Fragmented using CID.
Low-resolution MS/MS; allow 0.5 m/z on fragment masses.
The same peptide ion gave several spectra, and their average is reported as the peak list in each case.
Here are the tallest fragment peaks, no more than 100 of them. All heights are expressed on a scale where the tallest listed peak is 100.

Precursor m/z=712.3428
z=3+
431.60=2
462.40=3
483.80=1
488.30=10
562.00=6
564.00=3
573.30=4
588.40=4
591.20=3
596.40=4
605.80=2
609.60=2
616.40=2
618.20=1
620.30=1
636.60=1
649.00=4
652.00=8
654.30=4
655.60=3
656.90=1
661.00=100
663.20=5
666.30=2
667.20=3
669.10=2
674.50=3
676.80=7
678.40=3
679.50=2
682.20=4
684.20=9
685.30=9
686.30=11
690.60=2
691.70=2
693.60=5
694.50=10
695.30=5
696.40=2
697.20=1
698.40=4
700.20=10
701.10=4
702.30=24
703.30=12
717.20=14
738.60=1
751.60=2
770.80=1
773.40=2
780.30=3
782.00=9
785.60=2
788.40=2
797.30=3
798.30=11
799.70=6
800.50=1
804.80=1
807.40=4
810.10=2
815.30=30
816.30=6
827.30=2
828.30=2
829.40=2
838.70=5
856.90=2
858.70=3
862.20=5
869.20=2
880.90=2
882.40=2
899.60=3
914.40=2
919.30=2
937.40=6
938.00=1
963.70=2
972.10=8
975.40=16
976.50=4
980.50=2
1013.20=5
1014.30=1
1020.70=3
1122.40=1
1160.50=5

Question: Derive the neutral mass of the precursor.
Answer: Taking the proton mass 1.00728 off the m/z and then multiplying by 3 gives 2134.007 Da.

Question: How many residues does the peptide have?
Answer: It contains 19 residues.

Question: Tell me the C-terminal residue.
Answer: It is arginine (R).

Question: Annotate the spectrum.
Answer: 591.20 [y5], 807.40 [y7 +SE], 975.40 [y9 +PA], 488.30 [y9^2], 661.00 [y12^2 +PTF], 717.20 [y13^2 +L], 782.00 [y14^2 +E], 815.30 [b7], 1160.50 [b10 +PTF], 652.00 [y12-H2O^2], 684.20 [b6-H2O], 685.30 [b6-NH3], 797.30 [b7-H2O], 798.30 [b7-NH3], 702.30 [b6 or y6-H2O], 816.30 [b7+i], 976.50 [y9+i]

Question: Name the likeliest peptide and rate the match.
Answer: SEENLELPTFPASEESLSR
Confidence: 0.99

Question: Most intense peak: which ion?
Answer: The ion y12^2 gives the peak at m/z 661.00; it corresponds to the last 12 residues (PTFPASEESLSR), charge 2+.